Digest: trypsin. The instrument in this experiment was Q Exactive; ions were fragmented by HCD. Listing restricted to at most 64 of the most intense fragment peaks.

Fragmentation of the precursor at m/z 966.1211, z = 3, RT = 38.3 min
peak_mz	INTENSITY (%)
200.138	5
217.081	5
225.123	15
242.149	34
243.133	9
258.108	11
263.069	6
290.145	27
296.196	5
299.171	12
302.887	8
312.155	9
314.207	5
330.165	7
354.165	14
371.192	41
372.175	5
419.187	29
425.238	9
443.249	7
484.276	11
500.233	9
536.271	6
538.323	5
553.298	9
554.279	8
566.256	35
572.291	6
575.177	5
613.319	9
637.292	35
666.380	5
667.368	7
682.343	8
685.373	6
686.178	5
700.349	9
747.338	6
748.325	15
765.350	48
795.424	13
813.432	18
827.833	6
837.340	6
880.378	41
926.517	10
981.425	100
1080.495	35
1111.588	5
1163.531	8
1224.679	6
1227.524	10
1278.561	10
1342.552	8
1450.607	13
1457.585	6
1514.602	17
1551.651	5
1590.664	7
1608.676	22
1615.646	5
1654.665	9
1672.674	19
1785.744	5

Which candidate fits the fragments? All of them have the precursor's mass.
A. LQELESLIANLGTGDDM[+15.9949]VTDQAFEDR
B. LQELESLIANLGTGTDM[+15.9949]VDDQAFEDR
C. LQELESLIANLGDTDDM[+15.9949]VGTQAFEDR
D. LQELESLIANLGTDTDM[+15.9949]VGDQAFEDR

Select A (LQELESLIANLGTGDDM[+15.9949]VTDQAFEDR). Matched fragment ions of the b and y series: 24 for A, 20 for B, 17 for C and 19 for D.

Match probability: 99%
Peaks accounted for: 981.425 [y8+]; 765.350 [y6+]; 880.378 [y7+]; 371.192 [b3+]; 637.292 [y5+]; 566.256 [y4+]; 1080.495 [y9+]; 242.149 [b2+]; 419.187 [y3+]; 290.145 [y2+]; 1608.676 [y15-CH4SO+]; 1672.674 [y15+]; 813.432 [b7+]; 1514.602 [y13+]; 748.325 [y6-NH3+]; 225.123 [b2-NH3+]; 354.165 [b3-NH3+]; 1450.607 [y13-CH4SO+]; 795.424 [b7-H2O+]; 299.171 [int IAN]; 484.276 [b4+]; 258.108 [int QE]; 1278.561 [y11-CH4SO+]; 926.517 [b8+]; 1227.524 [y10+]; 500.233 [int QELE]; 243.133 [int EL]; 700.349 [b6+]; 613.319 [b5+]; 1654.665 [y15-H2O+]; 312.155 [int LES-H2O]; 682.343 [b6-H2O+]; 1163.531 [y10-CH4SO+]; 1342.552 [y11+]; 443.249 [int LESL]; 330.165 [int LES]; 1457.585 [y12+]; 1224.679 [b11+]; 263.069 [int DM[+15.9949]]; 827.833 [y15-H2O++]; 747.338 [y6-H2O+]; 1615.646 [y14+]; 1551.651 [y14-CH4SO+]; 1785.744 [y16+]; 217.081 [int ES]; 1111.588 [b10+]; 296.196 [int SLI-H2O]; 372.175 [int ELE]; 314.207 [int SLI]